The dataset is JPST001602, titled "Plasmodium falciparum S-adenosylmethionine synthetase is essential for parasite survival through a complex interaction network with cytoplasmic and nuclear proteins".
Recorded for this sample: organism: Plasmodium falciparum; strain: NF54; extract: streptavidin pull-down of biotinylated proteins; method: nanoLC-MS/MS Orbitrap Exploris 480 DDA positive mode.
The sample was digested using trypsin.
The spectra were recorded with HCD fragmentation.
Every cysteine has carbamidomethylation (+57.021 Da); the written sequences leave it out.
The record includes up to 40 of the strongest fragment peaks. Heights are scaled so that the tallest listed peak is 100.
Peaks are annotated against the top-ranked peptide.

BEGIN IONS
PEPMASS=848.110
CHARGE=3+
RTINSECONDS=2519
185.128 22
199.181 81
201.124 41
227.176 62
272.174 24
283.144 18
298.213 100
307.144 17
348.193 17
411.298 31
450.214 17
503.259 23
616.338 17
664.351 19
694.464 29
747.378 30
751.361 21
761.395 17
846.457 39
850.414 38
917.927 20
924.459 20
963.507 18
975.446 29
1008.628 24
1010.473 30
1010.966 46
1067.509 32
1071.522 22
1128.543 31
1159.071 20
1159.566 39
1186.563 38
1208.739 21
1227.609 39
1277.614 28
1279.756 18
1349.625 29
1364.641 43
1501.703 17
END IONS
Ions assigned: 846.457 -> y7+, 1227.609 -> b10+, 1128.543 -> b9+, 747.378 -> y6+, 503.259 -> y4+, 616.338 -> y5+
Peptide matches:
1. KIEEQIEEEVVQEIVMINNQK - 0.90
Modifications: none
Formula: C109H184N28O39S
Calculated mass: 2541.2996 Da
Cleavages seen: 6 of 20
Neutral mass: 2541.308 Da
Order taken from the database: K1-E9, V11-I14, N18-K21
Likely interfering peptide: SLFYDFYNNLLCK/2 at m/z 848.91, with 201.124 -> b2+, 307.144 -> y2+, 348.193 -> b3+, 761.395 -> y6+, 924.459 -> y7+, 1071.522 -> y8+, 1186.563 -> y9+, 1349.625 -> y10+